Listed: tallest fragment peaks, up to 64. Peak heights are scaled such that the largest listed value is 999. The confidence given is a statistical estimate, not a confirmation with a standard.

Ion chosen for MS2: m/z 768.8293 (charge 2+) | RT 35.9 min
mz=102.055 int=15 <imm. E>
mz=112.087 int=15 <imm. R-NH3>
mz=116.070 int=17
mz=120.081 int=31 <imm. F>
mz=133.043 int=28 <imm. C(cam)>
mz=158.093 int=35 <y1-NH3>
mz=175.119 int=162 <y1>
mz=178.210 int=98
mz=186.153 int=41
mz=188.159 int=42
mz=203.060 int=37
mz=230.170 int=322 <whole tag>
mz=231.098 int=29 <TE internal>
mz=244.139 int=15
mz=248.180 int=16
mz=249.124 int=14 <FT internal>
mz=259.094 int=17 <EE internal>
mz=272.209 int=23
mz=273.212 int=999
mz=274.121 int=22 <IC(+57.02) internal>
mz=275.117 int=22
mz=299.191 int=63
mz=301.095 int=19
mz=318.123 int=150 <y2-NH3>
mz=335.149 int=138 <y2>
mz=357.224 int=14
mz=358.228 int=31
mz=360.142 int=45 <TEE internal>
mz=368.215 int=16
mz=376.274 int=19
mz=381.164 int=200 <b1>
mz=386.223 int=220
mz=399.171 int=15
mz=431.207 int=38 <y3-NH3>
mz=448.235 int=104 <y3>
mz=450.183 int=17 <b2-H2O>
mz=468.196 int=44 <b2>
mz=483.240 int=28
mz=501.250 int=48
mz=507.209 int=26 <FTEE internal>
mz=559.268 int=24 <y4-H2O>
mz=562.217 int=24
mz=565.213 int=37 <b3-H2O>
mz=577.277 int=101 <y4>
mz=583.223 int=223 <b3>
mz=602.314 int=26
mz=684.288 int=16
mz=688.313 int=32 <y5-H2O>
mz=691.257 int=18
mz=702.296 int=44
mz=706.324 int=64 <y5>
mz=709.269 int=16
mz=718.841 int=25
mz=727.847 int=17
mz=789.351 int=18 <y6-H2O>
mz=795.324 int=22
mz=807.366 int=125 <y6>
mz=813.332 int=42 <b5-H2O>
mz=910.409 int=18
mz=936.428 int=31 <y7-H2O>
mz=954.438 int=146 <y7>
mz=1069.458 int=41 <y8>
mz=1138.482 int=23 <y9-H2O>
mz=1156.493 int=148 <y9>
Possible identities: {"(+229.16)-C(+47.98)SDFTEEIC(+57.02)R": "fairly high"}
Theoretical neutral mass: 1535.6435 Da | Error: +0.4 ppm | Cleavages seen: 9 of 9 | Taxon: Mus musculus | Neutral mass: 1535.644 Da | Stretches of unproven order: none

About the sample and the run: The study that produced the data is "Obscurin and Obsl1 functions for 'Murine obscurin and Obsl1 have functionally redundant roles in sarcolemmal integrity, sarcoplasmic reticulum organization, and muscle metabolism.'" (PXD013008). The sample was taken from Mus musculus. Recorded for this sample: run type: fraction series; material: tibialis anterior muscle. Protein digestion was performed with trypsin. Instrument and fragmentation method: LTQ Orbitrap Elite, HCD.